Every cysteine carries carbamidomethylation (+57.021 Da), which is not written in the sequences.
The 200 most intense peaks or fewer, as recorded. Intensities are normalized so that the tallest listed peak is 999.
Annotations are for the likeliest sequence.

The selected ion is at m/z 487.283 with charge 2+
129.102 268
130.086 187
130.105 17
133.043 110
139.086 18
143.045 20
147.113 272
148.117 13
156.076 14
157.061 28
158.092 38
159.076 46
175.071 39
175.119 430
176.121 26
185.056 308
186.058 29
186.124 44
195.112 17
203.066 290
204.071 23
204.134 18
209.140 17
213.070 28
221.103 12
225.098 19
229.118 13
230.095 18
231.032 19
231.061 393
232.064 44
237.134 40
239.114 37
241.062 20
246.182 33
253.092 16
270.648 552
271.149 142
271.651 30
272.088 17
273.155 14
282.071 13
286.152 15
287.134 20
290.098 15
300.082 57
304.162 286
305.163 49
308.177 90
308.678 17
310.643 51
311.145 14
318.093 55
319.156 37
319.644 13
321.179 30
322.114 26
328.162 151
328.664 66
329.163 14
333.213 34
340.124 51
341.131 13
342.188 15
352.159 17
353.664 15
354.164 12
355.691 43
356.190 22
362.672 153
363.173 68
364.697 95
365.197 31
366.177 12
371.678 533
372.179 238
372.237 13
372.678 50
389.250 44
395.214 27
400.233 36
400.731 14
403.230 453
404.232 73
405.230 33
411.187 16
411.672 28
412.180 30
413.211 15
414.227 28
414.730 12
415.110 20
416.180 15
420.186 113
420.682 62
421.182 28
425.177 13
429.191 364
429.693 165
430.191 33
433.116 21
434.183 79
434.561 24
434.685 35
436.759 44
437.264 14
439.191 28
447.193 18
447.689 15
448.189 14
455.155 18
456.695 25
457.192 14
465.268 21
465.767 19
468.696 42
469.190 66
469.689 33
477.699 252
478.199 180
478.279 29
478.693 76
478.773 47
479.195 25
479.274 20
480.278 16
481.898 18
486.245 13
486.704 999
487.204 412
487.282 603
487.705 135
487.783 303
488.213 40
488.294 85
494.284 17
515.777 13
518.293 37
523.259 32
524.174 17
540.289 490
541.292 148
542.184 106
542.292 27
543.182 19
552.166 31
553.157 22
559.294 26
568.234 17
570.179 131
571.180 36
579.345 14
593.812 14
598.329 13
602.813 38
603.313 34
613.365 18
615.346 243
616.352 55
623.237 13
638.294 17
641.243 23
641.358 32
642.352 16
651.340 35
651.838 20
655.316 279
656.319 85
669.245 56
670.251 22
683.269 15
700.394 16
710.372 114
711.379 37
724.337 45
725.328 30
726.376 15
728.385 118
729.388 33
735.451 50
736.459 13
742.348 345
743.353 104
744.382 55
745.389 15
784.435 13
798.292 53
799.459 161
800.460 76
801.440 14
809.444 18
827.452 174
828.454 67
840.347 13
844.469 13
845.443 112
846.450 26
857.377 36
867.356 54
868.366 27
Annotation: 129.102: y1-H2O+; 130.086: y1-NH3+; 130.105: y1-H2O+ isotope; 147.113: y1+; 148.117: y1+ isotope; 221.103: b2-H2O+; 239.114: b2+; 246.182: y2+; 321.179: b5++; 333.213: y3+; 355.691: b6-H2O++; 356.190: b6-H2O++ isotope; 364.697: b6++; 365.197: b6++ isotope; 395.214: b3+; 405.230: b7-H2O++; 414.227: b7++; 414.730: b7++ isotope; 436.759: y7++; 437.264: y7++ isotope; 478.279: p-H2O++; 478.773: p-NH3++; 479.274: p-NH3++ isotope; 487.282: p++; 487.783: p++ isotope; 494.284: b4+; 579.345: y5+; 641.358: b5+; 710.372: b6-H2O+; 711.379: b6-H2O+ isotope; 728.385: b6+; 729.388: b6+ isotope; 735.451: y6+; 736.459: y6+ isotope; 799.459: a7+; 800.460: a7+ isotope; 809.444: b7-H2O+; 827.452: b7+; 828.454: b7+ isotope
Peptide call: THRVFSVK (prob. 90%)
Modifications: none
Formula: C44H72N14O11
Explained intensity: 20%
Bonds covered: 7 of 7
Order not fixed by the main ion series: none

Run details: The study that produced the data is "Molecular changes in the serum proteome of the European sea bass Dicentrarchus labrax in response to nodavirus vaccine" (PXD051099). Source organism: Dicentrarchus labrax. Experimental condition: material: blood serum. Digest: trypsin. Data were collected on Orbitrap Exploris 480.